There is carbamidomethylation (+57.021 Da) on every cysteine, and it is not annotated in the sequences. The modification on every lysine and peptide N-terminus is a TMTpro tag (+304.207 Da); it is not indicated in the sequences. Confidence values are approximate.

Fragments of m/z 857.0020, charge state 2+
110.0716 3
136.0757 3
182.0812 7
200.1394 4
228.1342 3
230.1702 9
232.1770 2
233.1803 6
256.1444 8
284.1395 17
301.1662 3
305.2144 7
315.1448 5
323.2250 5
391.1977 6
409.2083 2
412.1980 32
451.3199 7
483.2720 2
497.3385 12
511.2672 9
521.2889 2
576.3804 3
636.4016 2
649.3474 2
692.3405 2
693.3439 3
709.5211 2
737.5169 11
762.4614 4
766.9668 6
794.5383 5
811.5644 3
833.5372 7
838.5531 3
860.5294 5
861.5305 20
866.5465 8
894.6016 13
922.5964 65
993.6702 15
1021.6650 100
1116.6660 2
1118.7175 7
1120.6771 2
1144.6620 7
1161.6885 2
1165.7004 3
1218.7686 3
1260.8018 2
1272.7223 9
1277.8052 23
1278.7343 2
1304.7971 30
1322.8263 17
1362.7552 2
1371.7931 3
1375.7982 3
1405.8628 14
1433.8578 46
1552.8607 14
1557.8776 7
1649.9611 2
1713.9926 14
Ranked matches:
* KGQVPWQVY	almost certain
Modified residues: only the fixed ones
Mass error: -0.7 ppm
Backbone bonds with an ion: 7 of 8
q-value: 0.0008
Taxon: Python bivittatus
Neutral mass: 1711.989 Da
Peptide ends: one end was not made by the enzyme
Marked peaks:
mz,ion
136.08,immonium Y
182.08,y1
305.21,cleaved tag
391.20,y3-H2O
409.21,y3
412.20,int PWQ
511.27,int QVPW
692.34,y5
709.52,a1
737.52,b1
794.54,b2
894.60,a3
922.60,b3
993.67,a4
1021.67,b4
1118.72,b5
1304.80,b6

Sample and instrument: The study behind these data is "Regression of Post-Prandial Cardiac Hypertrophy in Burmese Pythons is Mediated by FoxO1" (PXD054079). The biological material was derived from Python bivittatus. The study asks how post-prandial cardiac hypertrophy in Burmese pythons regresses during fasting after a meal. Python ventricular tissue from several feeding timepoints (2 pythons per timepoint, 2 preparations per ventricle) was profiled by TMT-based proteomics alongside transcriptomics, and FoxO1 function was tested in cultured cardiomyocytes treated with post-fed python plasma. Recorded for this sample: material: heart ventricle tissue; mixed: pooled feeding timepoints (TMT multiplex). Proteins were subjected to digestion with trypsin. The mass spectrometer was Q Exactive HF-X. Peaks come from MaxQuant's processed lists, in which most multiply charged fragments are given as 1+.